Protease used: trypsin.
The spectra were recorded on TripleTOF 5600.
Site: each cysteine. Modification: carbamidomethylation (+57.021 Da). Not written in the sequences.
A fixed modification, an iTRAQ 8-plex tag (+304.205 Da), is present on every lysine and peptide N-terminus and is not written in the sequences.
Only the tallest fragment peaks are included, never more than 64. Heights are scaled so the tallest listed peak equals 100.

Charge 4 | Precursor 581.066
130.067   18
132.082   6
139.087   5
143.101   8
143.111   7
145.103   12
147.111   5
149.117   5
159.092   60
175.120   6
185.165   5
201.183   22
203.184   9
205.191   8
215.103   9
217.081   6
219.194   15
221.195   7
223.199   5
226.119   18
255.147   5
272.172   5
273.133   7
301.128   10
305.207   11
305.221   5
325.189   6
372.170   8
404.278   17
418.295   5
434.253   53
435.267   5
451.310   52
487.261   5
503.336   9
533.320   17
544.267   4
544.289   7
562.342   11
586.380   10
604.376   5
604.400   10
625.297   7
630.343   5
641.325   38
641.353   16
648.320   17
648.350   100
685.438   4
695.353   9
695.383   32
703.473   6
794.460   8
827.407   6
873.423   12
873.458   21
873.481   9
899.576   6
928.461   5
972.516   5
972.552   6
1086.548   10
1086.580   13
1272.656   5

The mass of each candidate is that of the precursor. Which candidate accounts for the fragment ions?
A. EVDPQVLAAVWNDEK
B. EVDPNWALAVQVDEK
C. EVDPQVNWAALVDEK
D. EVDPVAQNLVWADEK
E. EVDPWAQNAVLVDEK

C, i.e. EVDPQVNWAALVDEK. Matched b and y ions: 7 for A, 6 for B, 10 for C, 5 for D and 6 for E.

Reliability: firm
Matched peaks:
b3	648.350
imm. W	159.092
b1	434.253
y1	451.310
y3	695.383
b5	873.458
int. PQ	226.119
b2	533.320
b7	1086.580
y2-H2O	562.342
int. NW	301.128
int. VD	215.103
y4	794.460
int. NW-CO	273.133
b8	1272.656
b3-H2O	630.343
b6	972.516